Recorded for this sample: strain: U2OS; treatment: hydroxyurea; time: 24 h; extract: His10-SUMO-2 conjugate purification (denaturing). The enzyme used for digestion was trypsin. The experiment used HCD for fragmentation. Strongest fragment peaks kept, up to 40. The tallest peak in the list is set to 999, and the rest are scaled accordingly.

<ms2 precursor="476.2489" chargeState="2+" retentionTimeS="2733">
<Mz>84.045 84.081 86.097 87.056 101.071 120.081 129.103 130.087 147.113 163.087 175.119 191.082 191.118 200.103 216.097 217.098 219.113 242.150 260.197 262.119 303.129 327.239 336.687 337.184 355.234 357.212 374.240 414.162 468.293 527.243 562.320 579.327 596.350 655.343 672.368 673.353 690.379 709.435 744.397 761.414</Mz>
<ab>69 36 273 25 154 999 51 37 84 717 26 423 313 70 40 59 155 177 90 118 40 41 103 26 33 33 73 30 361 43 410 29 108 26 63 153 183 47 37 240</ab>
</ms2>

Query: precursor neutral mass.
950.483 Da; that is (m/z − 1.00728) times 2.

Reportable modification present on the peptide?
Yes, this peptide has carbamylation on the N-terminus.

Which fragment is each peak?
147.113 [y1+ +K] | 260.197 [y2+ +L] | 374.240 [y3+ +N] | 562.320 [y5+ +ST] | 690.379 [y6+ +Q] | 761.414 [y7+ +A] | 191.082 [b1+ +[+43.0058]-F] | 262.119 [b2+ +A] | 129.103 [y1-H2O+] | 130.087 [y1-NH3+] | 357.212 [y3-NH3+] | 672.368 [y6-H2O+] | 673.353 [y6-NH3+] | 336.687 [y6-H2O++] | 163.087 [a1+] | 200.103 [internal-AQ] | 216.097 [internal-QS] | 303.129 [internal-STN] | 84.045 [immonium Q-NH3] | 84.081 [immonium K-NH3] | 86.097 [immonium L/I] | 87.056 [immonium N] | 101.071 [immonium Q] | 120.081 [immonium F]

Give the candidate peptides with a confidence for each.
[+43.0058]-FAQSTNLK
Probability correct: 0.99
Lower-ranked matches: none found

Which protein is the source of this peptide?
Transcriptional repressor protein YY1 (YY1, P25490), residues 394 to 401 (not unique: other genes encoding it, 1).

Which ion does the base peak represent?
The ion immonium F gives the peak at m/z 120.081; it corresponds to the immonium ion of phenylalanine.

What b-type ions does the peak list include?
b1 and b2.

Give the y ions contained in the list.
y1, y2, y3, y5, y6 and y7.